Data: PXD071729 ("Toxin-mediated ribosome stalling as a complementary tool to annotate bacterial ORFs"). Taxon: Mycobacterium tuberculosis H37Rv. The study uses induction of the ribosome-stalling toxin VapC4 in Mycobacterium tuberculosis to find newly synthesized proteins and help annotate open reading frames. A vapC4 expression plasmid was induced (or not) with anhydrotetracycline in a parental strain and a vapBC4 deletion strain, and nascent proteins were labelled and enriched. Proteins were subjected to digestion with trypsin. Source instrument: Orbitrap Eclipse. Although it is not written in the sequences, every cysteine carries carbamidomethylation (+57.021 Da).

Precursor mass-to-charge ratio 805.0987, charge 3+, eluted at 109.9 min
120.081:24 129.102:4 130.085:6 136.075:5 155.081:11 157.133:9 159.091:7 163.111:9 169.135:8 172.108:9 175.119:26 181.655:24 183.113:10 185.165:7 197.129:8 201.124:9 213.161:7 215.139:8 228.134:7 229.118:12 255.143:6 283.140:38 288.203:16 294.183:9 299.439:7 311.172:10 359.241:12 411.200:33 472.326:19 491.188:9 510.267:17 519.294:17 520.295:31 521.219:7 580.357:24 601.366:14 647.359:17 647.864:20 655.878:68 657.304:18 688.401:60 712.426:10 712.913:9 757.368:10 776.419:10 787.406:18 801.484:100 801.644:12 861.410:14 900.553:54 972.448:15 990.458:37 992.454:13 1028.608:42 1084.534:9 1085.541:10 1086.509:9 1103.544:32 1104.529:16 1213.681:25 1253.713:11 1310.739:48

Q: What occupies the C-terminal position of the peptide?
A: Arginine [R].

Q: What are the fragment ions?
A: 175.119 is y1; 288.203 is y2; 359.241 is y3; 472.326 is y4; 601.366 is y5; 688.401 is y6; 801.484 is y7; 900.553 is y8; 1028.608 is y9; 1213.681 is y11; 1310.739 is y12; 655.878 is y12(2+); 712.426 is y13(2+); 861.410 is b10; 990.458 is b11; 1103.544 is b12; 647.359 is y12-NH3(2+); 311.172 is b4-H2O; 657.304 is b8-H2O; 972.448 is b11-H2O; 1085.541 is b12-H2O; 157.133 is a2; 155.081 is int PG; 183.113 is int LS-H2O; 185.165 is int VL-CO; 201.124 is int LS; 213.161 is int VL; 228.134 is int QV; 229.118 is int VE; 283.140 is int PGQ; 411.200 is int PGQQ; 510.267 is int PGQQV; 647.864 is y12-NH3(2+) 13C

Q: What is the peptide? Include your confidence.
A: IAGSGAM[+15.9949]ASVELPGQQVLSELAIR
Reliability: almost certain

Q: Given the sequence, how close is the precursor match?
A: The theoretical m/z is 805.0967, which gives an error of +2.5 ppm.

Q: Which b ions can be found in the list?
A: b10, b11 and b12.

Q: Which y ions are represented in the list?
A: y1, y2, y3, y4, y5, y6, y7, y8, y9, y11, y12 and y13.